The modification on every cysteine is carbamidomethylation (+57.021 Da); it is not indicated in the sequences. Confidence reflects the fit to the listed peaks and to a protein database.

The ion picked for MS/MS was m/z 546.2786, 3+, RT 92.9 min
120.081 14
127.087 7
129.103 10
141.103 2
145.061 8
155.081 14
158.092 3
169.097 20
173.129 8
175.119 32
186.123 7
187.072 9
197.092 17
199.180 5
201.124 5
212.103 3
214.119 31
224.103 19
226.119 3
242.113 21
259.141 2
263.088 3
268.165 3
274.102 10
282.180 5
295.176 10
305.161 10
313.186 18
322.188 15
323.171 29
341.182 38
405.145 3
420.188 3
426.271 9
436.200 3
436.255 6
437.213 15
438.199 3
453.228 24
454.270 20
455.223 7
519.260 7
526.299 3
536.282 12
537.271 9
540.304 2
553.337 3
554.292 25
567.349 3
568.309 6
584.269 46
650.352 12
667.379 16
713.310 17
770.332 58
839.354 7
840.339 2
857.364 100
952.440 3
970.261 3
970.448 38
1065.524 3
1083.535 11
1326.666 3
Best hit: VNPGSVILSGEMMFR [firm]
Modifications: none | Molecular formula: C71H117N19O21S2 | Calculated mass: 1635.8113 Da | Precursor error: +1.6 ppm | Matched intensity: 81% | Bonds covered: 12 of 14 | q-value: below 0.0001 | Protein's organism: Myxococcus xanthus | Neutral mass: 1635.814 Da | Order taken from the database: V1-N2, G4-S5
Peaks accounted for: 175.12 is y1+; 322.19 is y2+; 453.23 is y3+; 584.27 is y4+; 713.31 is y5+; 770.33 is y6+; 857.36 is y7+; 970.45 is y8+; 1083.54 is y9+; 1326.67 is y12+; 214.12 is b2+; 455.22 is b5+; 554.29 is b6+; 667.38 is b7+; 158.09 is y1-NH3+; 305.16 is y2-NH3+; 436.20 is y3-NH3+; 839.35 is y7-H2O+; 840.34 is y7-NH3+; 952.44 is y8-H2O+; 1065.52 is y9-H2O+; 197.09 is b2-NH3+; 437.21 is b5-H2O+; 438.20 is b5-NH3+; 536.28 is b6-H2O+; 537.27 is b6-NH3+; 650.35 is b7-NH3+; 186.12 is a2+; 526.30 is a6+; 127.09 is int. PG-CO; 145.06 is int. GS; 155.08 is int. PG; 173.13 is int. LS-CO; 187.07 is int. GE; 201.12 is int. LS; 212.10 is int. NP; 224.10 is int. PGS-H2O; 242.11 is int. PGS; 263.09 is int. MM; 274.10 is int. SGE; 341.18 is int. PGSV; 405.15 is int. SGEM; 567.35 is int. PGSVIL; 120.08 is immonium F

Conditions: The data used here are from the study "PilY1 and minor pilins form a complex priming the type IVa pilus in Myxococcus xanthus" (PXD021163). In terms of species, the sample is from Myxococcus xanthus DK 1622. Recorded for this sample: strain: DK1622 derivative. Peptides were produced with trypsin as the protease. MS/MS acquired on Q Exactive.